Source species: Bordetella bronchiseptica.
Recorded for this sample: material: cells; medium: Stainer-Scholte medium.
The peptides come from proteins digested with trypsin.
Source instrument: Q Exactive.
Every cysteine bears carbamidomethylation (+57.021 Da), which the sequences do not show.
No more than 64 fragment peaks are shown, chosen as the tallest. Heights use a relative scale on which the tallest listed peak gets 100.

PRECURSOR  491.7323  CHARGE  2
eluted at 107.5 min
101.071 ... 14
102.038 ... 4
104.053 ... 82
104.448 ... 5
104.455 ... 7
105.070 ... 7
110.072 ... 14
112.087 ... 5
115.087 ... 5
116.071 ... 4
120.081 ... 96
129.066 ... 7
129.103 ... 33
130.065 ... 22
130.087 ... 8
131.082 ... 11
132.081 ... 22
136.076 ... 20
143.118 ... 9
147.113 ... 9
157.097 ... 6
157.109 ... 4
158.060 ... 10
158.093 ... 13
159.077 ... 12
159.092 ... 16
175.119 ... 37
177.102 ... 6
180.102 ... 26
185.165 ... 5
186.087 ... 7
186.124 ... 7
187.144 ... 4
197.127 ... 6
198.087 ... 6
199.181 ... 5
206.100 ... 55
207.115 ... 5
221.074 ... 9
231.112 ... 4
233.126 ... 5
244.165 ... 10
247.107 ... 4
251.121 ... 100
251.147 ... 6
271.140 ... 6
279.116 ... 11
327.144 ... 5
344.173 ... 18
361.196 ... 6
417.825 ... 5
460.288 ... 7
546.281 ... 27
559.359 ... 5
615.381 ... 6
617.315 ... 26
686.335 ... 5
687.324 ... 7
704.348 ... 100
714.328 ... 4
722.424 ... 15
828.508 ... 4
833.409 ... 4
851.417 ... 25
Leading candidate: MFSAGQWR (99%)
Intensity explained: 61% | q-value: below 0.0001 | Neutral mass: 981.450 Da | Stretches of unproven order: G5-Q6
Fragment matches:
101.071 ... 14 imm. Q
102.038 ... 4 ?
104.053 ... 82 imm. M
104.448 ... 5 ?
104.455 ... 7 ?
105.070 ... 7 ?
110.072 ... 14 ?
112.087 ... 5 imm. R-NH3
115.087 ... 5 ?
116.071 ... 4 ?
120.081 ... 96 imm. F
129.066 ... 7 AG internal
129.103 ... 33 ?
130.065 ... 22 ?
130.087 ... 8 ?
131.082 ... 11 SA-CO internal
132.081 ... 22 ?
136.076 ... 20 ?
143.118 ... 9 ?
147.113 ... 9 ?
157.097 ... 6 ?
157.109 ... 4 y1-H2O
158.060 ... 10 ?
158.093 ... 13 y1-NH3
159.077 ... 12 SA internal
159.092 ... 16 imm. W
175.119 ... 37 y1
177.102 ... 6 ?
180.102 ... 26 ?
185.165 ... 5 ?
186.087 ... 7 GQ internal
186.124 ... 7 ?
187.144 ... 4 ?
197.127 ... 6 ?
198.087 ... 6 ?
199.181 ... 5 ?
206.100 ... 55 ?
207.115 ... 5 ?
221.074 ... 9 ?
231.112 ... 4 ?
233.126 ... 5 ?
244.165 ... 10 ?
247.107 ... 4 ?
251.121 ... 100 a2
251.147 ... 6 ?
271.140 ... 6 ?
279.116 ... 11 b2
327.144 ... 5 ?
344.173 ... 18 y2-NH3
361.196 ... 6 y2
417.825 ... 5 ?
460.288 ... 7 ?
546.281 ... 27 y4
559.359 ... 5 ?
615.381 ... 6 ?
617.315 ... 26 y5
686.335 ... 5 y6-H2O
687.324 ... 7 y6-NH3
704.348 ... 100 y6
714.328 ... 4 ?
722.424 ... 15 ?
828.508 ... 4 ?
833.409 ... 4 y7-H2O
851.417 ... 25 y7